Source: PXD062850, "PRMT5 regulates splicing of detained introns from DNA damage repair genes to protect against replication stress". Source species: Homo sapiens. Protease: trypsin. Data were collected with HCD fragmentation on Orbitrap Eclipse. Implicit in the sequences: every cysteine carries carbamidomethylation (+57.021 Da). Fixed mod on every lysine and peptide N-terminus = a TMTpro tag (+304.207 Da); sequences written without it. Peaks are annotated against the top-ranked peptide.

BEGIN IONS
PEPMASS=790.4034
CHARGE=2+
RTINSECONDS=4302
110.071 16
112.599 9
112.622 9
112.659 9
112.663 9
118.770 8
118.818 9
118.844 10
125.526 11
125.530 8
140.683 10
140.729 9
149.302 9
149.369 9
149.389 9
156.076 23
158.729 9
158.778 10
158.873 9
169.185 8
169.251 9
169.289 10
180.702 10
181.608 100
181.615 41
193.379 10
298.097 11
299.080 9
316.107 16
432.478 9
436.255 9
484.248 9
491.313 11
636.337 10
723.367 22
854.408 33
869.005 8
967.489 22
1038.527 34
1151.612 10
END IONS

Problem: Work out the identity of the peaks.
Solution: imm. H 110.071, y1 156.076, y2-18 298.097, y2 316.107, b1 436.255, b3 636.337, b4 723.367, b5 854.408, b6 967.489, b7 1038.527, b8 1151.612

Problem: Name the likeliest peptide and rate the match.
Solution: MAESMLAILCH - 99%

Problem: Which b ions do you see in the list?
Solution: b1, b3, b4, b5, b6, b7 and b8.